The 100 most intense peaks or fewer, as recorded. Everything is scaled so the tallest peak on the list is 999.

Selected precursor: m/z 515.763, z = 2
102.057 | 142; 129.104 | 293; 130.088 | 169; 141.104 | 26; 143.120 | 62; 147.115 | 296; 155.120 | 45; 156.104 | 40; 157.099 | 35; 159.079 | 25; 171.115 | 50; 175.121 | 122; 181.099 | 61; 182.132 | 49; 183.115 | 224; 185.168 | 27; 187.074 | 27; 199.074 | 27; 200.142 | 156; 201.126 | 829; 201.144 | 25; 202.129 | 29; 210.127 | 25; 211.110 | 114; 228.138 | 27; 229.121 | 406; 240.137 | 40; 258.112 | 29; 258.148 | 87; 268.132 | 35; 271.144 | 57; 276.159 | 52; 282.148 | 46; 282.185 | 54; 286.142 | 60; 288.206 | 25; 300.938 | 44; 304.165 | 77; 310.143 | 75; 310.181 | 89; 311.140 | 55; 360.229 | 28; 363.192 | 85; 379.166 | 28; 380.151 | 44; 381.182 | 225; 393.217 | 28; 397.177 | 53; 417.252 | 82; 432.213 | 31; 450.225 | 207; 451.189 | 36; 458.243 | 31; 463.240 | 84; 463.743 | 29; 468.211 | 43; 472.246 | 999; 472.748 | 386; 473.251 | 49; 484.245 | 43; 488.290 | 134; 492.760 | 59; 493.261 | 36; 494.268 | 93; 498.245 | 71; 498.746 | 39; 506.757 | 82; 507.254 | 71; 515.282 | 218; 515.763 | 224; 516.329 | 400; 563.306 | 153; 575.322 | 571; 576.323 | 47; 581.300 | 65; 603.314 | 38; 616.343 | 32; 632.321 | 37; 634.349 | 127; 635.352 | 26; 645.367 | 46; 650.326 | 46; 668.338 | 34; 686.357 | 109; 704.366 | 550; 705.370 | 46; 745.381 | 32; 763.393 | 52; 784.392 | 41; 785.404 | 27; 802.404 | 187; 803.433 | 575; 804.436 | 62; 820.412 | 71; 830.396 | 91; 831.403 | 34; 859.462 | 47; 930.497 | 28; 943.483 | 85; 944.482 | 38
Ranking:
  N(-17.03)IGEALSSEK (0.75)
  none of these (0.25)
Neutral mass: 1029.511 Da
Peak annotations:
  102.057 imm(E)
  129.104 y1-H2O+
  130.088 y1-NH3+
  147.115 y1+
  183.115 a2+
  211.110 b2+
  240.137 a3+
  258.112 int(GEA)
  258.148 y2-H2O+
  268.132 b3+
  276.159 y2+
  363.192 y3+
  379.166 b4-H2O+
  380.151 b4-NH3+
  397.177 b4+
  432.213 y4-H2O+
  450.225 y4+
  451.189 b5-NH3+
  458.243 y9-H2O++
  468.211 b5+
  506.757 prec-H2O++
  515.763 prec++
  563.306 y5+
  581.300 b6+
  616.343 y6-H2O+
  634.349 y6+
  635.352 y6+ 13C
  650.326 b7-H2O+
  668.338 b7+
  745.381 y7-H2O+
  763.393 y7+
  802.404 y8-H2O+
  820.412 y8+

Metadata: Recorded for this sample: material: bacterial cells; medium: meat simulation medium; time: exponential growth phase. The digestion used trypsin. Spectra were recorded on Q Exactive HF-X using HCD fragmentation.